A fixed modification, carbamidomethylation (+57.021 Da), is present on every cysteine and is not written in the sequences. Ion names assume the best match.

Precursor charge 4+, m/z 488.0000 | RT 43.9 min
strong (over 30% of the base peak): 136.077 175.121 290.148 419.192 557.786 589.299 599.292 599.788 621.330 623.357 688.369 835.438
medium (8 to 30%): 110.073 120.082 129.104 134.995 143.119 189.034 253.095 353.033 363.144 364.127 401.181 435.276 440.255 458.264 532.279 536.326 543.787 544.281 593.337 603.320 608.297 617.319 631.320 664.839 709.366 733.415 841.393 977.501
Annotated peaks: 110.073 [imm. H]; 120.082 [imm. F]; 136.077 [imm. Y]; 175.121 [y1]; 253.095 [internal-N(+0.98)H]; 290.148 [y2]; 401.181 [y3-H2O]; 419.192 [y3]; 440.255 [b4-H2O]; 458.264 [b4]; 532.279 [y4]; 557.786 [b9^2]; 589.299 [y5]; 593.337 [a5]; 599.292 [y10-H2O^2]; 599.788 [y10-NH3^2]; 603.320 [b5-H2O]; 608.297 [y10^2]; 621.330 [b5]; 631.320 [b10^2]; 664.839 [y11^2]; 688.369 [y6]; 709.366 [b12^2]; 835.438 [y7]; 977.501 [b8]
Match: KLESYLQN(+0.98)HFVGLEDR [tentative]; else KLESYLQ(+0.98)NHFVGLEDR [tentative]
Same sequence; the site is what is uncertain.
From protein: Terminal nucleotidyltransferase 5A (TENT5A, Q96IP4); Position in protein: 335-350; Precursor neutral mass: 1947.971 Da

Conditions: This sample is of Homo sapiens origin. Protein digestion was performed with trypsin. Peptide fragmentation: HCD.